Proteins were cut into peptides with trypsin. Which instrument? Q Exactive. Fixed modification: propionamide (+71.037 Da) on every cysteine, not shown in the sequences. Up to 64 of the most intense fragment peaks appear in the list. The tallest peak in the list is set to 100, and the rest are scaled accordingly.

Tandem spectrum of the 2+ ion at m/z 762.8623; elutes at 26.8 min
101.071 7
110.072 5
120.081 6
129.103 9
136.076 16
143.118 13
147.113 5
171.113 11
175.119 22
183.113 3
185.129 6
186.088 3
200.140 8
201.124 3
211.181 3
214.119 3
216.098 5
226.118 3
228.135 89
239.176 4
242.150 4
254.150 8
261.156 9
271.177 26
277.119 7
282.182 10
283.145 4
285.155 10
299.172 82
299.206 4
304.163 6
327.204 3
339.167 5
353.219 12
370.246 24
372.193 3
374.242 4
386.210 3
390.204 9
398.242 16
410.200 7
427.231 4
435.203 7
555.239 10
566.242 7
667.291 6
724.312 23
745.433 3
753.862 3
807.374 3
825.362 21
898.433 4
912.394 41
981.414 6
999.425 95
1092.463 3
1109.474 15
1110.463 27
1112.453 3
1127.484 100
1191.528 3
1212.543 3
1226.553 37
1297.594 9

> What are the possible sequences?
GGLAVQSSTGTMMER
Reliability: confident, 99%

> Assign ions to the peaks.
imm(Q) 101.071
int GL-CO 143.118
int GL 171.113
y1+ 175.119
int LA 185.129
a3+ 200.140
int QS 216.098
b3+ 228.135
int GLA 242.150
a4+ 271.177
b4+ 299.172
y2+ 304.163
a5+ 370.246
b5+ 398.242
y3+ 435.203
y10-H2O++ 555.239
y4+ 566.242
y5+ 667.291
y6+ 724.312
parent-H2O++ 753.862
y7+ 825.362
y8+ 912.394
y9-H2O+ 981.414
y9+ 999.425
y10-H2O+ 1109.474
y10-NH3+ 1110.463
y10+ 1127.484
y11+ 1226.553
y12+ 1297.594

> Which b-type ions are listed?
b3, b4 and b5.

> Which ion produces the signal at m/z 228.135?
m/z 228.135 represents b3+, namely the first 3 residues (GGL), charge 1+.

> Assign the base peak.
The m/z 1127.484 peak is y10+, meaning the last 10 residues (QSSTGTMMER), charge 1+.

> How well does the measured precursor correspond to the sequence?
The theoretical m/z is 762.8609, which gives an error of +1.9 ppm.